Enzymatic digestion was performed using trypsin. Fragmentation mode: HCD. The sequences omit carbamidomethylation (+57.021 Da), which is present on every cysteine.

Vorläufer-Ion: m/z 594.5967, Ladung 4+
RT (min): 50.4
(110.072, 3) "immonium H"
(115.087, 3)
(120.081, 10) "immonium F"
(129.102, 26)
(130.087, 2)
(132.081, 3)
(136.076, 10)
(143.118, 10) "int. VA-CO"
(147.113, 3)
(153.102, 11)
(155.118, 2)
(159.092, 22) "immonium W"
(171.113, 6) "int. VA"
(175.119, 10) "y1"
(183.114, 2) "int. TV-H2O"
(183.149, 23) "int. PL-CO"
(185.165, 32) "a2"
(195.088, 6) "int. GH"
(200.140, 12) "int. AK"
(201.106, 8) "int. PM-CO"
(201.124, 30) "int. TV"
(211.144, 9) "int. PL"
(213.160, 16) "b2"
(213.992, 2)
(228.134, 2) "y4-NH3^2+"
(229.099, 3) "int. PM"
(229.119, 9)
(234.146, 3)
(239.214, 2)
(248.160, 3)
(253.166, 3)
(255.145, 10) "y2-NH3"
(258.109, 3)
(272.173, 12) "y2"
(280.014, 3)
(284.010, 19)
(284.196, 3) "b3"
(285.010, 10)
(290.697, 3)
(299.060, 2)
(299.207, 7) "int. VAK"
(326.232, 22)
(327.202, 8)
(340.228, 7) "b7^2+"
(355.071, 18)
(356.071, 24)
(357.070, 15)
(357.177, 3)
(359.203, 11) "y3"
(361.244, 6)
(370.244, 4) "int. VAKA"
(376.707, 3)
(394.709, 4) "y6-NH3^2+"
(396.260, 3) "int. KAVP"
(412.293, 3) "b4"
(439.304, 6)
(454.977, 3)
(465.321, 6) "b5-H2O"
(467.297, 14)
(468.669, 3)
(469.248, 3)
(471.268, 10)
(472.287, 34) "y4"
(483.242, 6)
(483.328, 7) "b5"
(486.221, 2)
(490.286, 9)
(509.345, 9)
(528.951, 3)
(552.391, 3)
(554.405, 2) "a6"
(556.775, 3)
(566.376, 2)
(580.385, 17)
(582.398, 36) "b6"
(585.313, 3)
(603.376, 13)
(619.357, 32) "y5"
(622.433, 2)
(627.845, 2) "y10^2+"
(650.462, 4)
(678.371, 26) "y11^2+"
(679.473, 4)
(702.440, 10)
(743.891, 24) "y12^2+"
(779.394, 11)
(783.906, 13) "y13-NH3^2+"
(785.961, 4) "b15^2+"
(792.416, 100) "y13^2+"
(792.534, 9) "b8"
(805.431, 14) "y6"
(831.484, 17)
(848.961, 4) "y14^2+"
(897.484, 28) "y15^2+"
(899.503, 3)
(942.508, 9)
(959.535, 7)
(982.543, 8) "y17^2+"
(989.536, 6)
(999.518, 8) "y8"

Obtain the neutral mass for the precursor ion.
2374.358 Da, i.e. (m/z − 1.00728) × 4.

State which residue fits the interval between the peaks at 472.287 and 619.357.
The separation is 147.070, consistent with phenylalanine (F) at residue mass 147.068.

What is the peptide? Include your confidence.
LVAKAVPLPMTVRGHWFLSPR, probability 0.99